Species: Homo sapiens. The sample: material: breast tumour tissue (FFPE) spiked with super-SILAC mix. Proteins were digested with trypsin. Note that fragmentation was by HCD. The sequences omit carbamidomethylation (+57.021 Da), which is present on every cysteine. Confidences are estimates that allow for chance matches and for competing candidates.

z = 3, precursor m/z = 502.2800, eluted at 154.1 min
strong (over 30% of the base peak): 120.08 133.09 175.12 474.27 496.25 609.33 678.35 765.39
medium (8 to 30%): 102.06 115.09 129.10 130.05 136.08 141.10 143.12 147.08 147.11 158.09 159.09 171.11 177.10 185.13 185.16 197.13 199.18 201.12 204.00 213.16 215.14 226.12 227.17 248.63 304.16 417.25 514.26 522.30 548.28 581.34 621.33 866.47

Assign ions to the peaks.
y1 (175.12) | y2 (304.16) | y3 (417.25) | y4 (474.27) | y5 (621.33) | y6 (678.35) | y7 (765.39) | b4 (514.26) | y1-NH3 (158.09) | b4-H2O (496.25) | b4-H2O++ (248.63) | b5-H2O (609.33) | b8-H2O (866.47) | a1 (102.06) | a2 (215.14) | int GL-CO (143.12) | int GL (171.11) | int LL-CO (199.18) | int LS (201.12) | int LL (227.17) | imm. F (120.08)

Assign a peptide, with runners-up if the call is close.
1. ELDRLLSGFGLER | 99%